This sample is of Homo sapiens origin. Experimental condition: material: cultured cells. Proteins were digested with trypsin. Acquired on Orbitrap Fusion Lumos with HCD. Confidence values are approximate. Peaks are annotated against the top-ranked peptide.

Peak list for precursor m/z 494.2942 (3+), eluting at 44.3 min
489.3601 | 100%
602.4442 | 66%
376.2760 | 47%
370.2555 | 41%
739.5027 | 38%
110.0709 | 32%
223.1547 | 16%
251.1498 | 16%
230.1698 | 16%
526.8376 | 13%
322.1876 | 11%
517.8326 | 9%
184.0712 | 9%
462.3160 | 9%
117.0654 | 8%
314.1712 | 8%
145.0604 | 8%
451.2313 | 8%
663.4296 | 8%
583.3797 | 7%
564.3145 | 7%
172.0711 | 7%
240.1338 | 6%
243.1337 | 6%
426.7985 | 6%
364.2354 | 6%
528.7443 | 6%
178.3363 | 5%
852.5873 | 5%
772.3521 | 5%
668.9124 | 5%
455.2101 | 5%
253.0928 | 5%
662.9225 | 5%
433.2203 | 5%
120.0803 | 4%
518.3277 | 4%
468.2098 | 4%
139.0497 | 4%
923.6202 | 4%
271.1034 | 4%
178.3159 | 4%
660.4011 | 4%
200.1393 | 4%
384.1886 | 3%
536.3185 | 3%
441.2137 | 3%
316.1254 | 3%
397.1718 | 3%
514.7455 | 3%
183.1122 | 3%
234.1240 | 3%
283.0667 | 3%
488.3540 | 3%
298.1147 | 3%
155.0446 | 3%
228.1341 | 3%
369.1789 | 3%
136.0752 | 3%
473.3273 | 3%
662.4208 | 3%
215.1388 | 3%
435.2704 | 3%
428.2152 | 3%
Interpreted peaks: 376.2760 is y1 +K[TMT6plex], 489.3601 is y2 +I, 602.4442 is y3 +I, 739.5027 is y4 +H, 370.2555 is y4²⁺, 852.5873 is y5 +I, 426.7985 is y5²⁺, 923.6202 is y6 +A, 462.3160 is y6²⁺, 526.8376 is y7²⁺ +E, 583.3797 is y8²⁺ +L, 668.9124 is y10²⁺ +GN, 145.0604 is b2 +GS, 316.1254 is b4 +GN, 517.8326 is y7-H2O²⁺, 518.3277 is y7-NH3²⁺, 660.4011 is y10-NH3²⁺, 184.0712 is b3-H2O, 298.1147 is b4-H2O, 117.0654 is a2, 172.0711 is GN internal, 200.1393 is NL-CO internal, 215.1388 is LE-CO internal, 223.1547 is IH-CO internal, 228.1341 is NL internal, 243.1337 is LE internal, 251.1498 is IH internal, 314.1712 is LEA internal, 322.1876 is AIH internal, 364.2354 is IHI internal, 428.2152 is NLEA internal, 435.2704 is AIHI internal, 451.2313 is EAIH internal, 110.0709 is imm(H), 230.1698 is whole tag
Proposed peptide: GSGNLEAIHIIK[TMT6plex]
Match probability: 99%
Mods: a TMT 6/10/11-plex tag on K12
Calculated mass: 1479.8612 Da
Matched intensity: 82%
Bonds covered: 9 of 11
Protein: T-complex protein 1 subunit beta (CCT2, P78371)
Position in protein: 192-203
Taxon: Homo sapiens
Precursor neutral mass: 1479.861 Da